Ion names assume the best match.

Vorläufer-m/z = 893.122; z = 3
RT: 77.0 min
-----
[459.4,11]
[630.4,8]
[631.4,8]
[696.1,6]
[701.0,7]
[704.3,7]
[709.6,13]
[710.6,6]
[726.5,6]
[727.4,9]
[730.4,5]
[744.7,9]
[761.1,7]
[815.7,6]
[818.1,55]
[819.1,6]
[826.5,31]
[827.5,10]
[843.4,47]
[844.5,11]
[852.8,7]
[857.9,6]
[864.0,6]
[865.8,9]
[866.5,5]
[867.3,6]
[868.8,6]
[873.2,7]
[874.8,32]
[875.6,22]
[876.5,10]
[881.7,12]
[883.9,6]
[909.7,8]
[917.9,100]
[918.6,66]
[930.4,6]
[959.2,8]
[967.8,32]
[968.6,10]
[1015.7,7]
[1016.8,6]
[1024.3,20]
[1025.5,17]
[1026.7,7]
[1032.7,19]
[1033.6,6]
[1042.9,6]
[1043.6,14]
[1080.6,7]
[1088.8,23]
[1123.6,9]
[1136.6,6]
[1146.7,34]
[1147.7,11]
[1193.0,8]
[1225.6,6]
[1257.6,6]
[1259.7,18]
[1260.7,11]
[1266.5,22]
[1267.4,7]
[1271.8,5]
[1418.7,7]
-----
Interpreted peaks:
459.4 y8++
630.4 y11++
701.0 b13-H2O++
726.5 b7-H2O+
727.4 b7-NH3+
761.1 y13++
818.1 y14++
826.5 b8-NH3+
827.5 b8-NH3+ 13C
843.4 b8+
844.5 b8+ 13C
865.8 y15-H2O++
874.8 y15++
917.9 y16++ or y8+
930.4 b9+
967.8 y17++
1024.3 y18++
1032.7 y9+
1033.6 y9+ 13C
1043.6 b10+
1088.8 y19++
1146.7 y10+
1147.7 y10+ 13C
1193.0 b22++
1259.7 y11+
1260.7 y11+ 13C
1266.5 b23++
1271.8 b12+
1418.7 b13+
Best match: NNSSVEIVSINNFLNDPNLDALFK
How sure: near certain, 99%
Close rivals: none
Formula: C118H185N31O40; Theoretical neutral mass: 2676.3395 Da; Bond coverage: 14 of 23; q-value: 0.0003; Protein match: PTS system mannitol-specific EIICB component (mtlA, Q185K8); Protein's organism: Clostridioides difficile

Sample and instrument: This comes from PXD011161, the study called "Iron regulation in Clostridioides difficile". The sample was taken from Clostridioides difficile 050-P50-2011. Recorded for this sample: material: cells (cytoplasmic proteome); genotype: wild type; treatment: high iron; dose: 15 µM iron; time: exponential growth phase; medium: Clostridium difficile minimal medium (CDMM). For digestion, trypsin was used. The instrument in this experiment was LTQ Orbitrap Elite; ions were fragmented by CID. Fragments were measured at unit resolution, so match them within 0.5 m/z.